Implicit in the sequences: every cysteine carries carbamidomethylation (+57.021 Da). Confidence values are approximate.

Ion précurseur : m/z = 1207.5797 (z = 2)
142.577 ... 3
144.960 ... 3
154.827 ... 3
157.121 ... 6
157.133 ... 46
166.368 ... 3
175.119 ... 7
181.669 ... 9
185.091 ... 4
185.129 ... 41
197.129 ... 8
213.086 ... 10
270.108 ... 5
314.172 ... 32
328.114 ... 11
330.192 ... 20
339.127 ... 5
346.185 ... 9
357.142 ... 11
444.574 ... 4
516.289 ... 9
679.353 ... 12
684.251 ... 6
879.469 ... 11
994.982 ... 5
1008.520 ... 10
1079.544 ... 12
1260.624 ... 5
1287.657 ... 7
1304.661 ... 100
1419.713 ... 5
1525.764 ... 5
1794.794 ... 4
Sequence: AIEIPDGSPDDPGAAETVYGLGNR 0.90
Modifications: none | Molecular formula: C103H160N28O39 | Calculated mass: 2413.1397 Da | Cleavages seen: 10 of 23 | Source protein: Beta-phosphoglucomutase (Rv3400, P9WKZ7) | Position in protein: 94-117 | Protein's organism: Mycobacterium tuberculosis | Precursor neutral mass: 2413.145 Da | Order taken from the database: A1-I2, I4-D11, P12-A14, T17-V18, G20-L21, G22-N23
Peak labels:
157.13	a2
175.12	y1
185.09	int. SP
185.13	b2
213.09	int. PD
270.11	int. PDG
314.17	b3
328.11	int. PDD
346.19	y3
357.14	int. PDGS
516.29	y5
679.35	y6
879.47	y8
1008.52	y9
1079.54	y10
1304.66	y13

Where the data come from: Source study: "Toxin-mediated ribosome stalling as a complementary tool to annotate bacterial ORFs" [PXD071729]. The sample material stems from Mycobacterium tuberculosis H37Rv. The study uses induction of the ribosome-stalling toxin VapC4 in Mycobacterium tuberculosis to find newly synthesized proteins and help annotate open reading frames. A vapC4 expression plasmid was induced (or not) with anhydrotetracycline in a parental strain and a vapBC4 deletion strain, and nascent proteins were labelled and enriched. Protein digestion was performed with trypsin. Analysis was carried out on Orbitrap Eclipse.